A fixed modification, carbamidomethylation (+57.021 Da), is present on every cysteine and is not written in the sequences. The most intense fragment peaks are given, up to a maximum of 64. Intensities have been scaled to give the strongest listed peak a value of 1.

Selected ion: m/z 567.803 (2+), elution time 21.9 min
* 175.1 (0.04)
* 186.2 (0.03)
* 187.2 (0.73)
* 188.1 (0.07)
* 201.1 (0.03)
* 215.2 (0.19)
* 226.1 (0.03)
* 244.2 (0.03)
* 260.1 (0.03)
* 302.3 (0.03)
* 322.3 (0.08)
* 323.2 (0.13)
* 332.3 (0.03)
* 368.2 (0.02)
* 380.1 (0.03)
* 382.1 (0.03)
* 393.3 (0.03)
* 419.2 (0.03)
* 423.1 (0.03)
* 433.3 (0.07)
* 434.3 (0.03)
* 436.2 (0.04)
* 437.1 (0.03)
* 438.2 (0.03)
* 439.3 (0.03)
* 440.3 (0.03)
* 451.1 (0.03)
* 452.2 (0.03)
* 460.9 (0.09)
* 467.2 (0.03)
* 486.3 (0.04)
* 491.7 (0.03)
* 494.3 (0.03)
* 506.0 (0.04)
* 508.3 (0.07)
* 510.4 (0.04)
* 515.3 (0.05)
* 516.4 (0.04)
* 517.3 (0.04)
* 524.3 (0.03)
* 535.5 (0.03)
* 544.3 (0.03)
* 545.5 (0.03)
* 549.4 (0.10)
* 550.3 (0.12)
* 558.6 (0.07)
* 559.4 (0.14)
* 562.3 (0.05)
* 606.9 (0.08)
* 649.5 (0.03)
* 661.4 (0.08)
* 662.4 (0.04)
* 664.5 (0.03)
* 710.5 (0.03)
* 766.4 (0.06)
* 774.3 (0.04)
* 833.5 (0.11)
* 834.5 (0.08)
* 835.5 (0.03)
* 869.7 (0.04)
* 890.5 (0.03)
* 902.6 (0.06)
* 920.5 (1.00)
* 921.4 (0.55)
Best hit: TISGDVETGKK (confidence 0.99)
Calculated monoisotopic mass: 1133.5928 Da | Backbone bonds with an ion: 6 of 10 | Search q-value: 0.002 | Peptide ends: one end was not made by the enzyme | Stretches of unproven order: T1-I2, G4-D5, G9-K11
Annotated peaks:
- 187.2: a2
- 215.2: b2
- 302.3: b3
- 332.3: y3
- 433.3: y4
- 434.3: y4 isotope
- 460.9: y9(2+)
- 544.3: y5-18
- 562.3: y5
- 661.4: y6
- 662.4: y6 isotope
- 833.5: y8
- 834.5: y8 isotope
- 920.5: y9
- 921.4: y9 isotope

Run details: Sample details: organism: enrichment culture (Acetobacterium wieringae and Comamonas sp.); material: cells; medium: H2/bicarbonate minimal medium; treatment: isoprene; time: 10 days. Digestion: trypsin. Acquisition: HCD on Orbitrap Fusion Lumos. Fragments were measured at unit resolution, so match them within 0.5 m/z.